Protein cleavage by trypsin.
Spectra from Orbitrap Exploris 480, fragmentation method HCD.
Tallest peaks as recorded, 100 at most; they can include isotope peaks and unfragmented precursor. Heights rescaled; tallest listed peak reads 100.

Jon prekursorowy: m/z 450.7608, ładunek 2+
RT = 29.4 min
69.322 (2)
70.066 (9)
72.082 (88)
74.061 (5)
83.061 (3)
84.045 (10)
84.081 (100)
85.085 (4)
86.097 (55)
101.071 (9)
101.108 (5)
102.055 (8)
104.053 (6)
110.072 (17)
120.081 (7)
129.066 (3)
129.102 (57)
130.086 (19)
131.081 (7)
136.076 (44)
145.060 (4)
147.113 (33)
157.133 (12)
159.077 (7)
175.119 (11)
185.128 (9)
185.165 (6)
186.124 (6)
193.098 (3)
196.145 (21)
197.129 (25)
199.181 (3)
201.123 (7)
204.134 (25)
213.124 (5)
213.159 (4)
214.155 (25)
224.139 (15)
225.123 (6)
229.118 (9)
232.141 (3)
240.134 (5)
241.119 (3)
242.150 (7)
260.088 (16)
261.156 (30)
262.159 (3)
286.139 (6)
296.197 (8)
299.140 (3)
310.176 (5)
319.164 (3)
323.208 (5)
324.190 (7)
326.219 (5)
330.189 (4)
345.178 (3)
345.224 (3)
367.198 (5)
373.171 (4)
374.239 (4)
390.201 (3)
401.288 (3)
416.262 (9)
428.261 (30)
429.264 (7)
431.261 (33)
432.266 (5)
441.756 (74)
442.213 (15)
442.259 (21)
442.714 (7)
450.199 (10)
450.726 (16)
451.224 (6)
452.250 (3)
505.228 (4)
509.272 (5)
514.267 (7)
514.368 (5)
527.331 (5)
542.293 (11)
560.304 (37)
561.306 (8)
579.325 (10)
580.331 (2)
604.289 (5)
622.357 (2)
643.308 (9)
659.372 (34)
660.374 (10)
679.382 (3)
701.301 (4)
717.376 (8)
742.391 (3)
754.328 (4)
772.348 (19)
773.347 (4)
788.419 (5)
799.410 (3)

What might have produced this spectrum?
QLVEGLGGK (99%)

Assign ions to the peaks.
y1 147.11
y2 204.13
y3 261.16
y4 374.24
y5 431.26
y6 560.30
y7 659.37
y7²⁺ 330.19
b2 242.15
y1-H2O 129.10
y1-NH3 130.09
y2-H2O 186.12
y6-H2O 542.29
b2-H2O 224.14
b2-NH3 225.12
b3-H2O 323.21
b3-NH3 324.19
b5-H2O 509.27
b6-H2O 622.36
b7-H2O 679.38
a1 101.07
a2 214.16
p-H2O²⁺ 441.76
int LV-CO 185.17
int VE-CO 201.12
int LV 213.16
int VE 229.12
int VEG 286.14
immonium V 72.08
immonium E-H2O 84.05
immonium K-NH3 84.08
immonium L/I 86.10
immonium K 101.11
immonium E 102.06
immonium K-NH3 13C 85.09
y3 13C 262.16
y5 13C 432.27
p-H2O²⁺ 13C 442.26
y6 13C 561.31
y7 13C 660.37

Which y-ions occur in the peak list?
y1, y2, y3, y4, y5, y6 and y7.

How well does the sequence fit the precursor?
-0.6 ppm, based on a calculated m/z of 450.7611.

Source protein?
NADH-quinone oxidoreductase chain 3 (nqo3, P29915), residues 334 to 342.

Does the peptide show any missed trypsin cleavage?
Missed sites: 0.